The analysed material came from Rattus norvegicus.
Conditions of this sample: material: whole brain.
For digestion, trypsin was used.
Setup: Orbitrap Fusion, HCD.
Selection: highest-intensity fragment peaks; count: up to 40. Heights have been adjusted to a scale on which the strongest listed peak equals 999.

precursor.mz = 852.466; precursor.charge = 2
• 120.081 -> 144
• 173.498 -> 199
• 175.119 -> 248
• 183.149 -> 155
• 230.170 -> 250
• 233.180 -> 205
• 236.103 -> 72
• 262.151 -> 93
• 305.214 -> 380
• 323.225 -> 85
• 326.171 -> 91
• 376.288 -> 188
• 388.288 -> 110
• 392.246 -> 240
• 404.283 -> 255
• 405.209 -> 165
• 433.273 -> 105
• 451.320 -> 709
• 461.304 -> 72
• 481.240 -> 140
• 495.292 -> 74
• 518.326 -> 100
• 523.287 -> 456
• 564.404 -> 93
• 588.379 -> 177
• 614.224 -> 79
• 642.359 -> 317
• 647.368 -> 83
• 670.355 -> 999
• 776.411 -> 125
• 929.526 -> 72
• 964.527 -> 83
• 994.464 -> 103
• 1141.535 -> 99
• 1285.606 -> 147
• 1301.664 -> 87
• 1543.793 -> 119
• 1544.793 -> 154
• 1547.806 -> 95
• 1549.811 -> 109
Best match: [+304.2071]-VNEEGC[+57.0215]FIK[+304.2071] (99%)
Formula: C63[13C]14H124N14[15N]4O22S; Cleavages seen: 6 of 8; Protein match: Tetraspanin (Tspan6, A0A8I6A7Q5); Organism: Rattus norvegicus; Measured neutral mass: 1702.917 Da
Explained peaks:
• 120.081 -> 144 = imm F
• 173.498 -> 199 = ?
• 175.119 -> 248 = ?
• 183.149 -> 155 = ?
• 230.170 -> 250 = ?
• 233.180 -> 205 = ?
• 236.103 -> 72 = ?
• 262.151 -> 93 = ?
• 305.214 -> 380 = whole tag
• 323.225 -> 85 = ?
• 326.171 -> 91 = ?
• 376.288 -> 188 = a1+
• 388.288 -> 110 = ?
• 392.246 -> 240 = ?
• 404.283 -> 255 = b1+
• 405.209 -> 165 = ?
• 433.273 -> 105 = ?
• 451.320 -> 709 = y1+
• 461.304 -> 72 = ?
• 481.240 -> 140 = ?
• 495.292 -> 74 = ?
• 518.326 -> 100 = b2+
• 523.287 -> 456 = ?
• 564.404 -> 93 = y2+
• 588.379 -> 177 = ?
• 614.224 -> 79 = ?
• 642.359 -> 317 = ?
• 647.368 -> 83 = b3+
• 670.355 -> 999 = ?
• 776.411 -> 125 = b4+
• 929.526 -> 72 = ?
• 964.527 -> 83 = ?
• 994.464 -> 103 = ?
• 1141.535 -> 99 = ?
• 1285.606 -> 147 = ?
• 1301.664 -> 87 = ?
• 1543.793 -> 119 = ?
• 1544.793 -> 154 = ?
• 1547.806 -> 95 = ?
• 1549.811 -> 109 = ?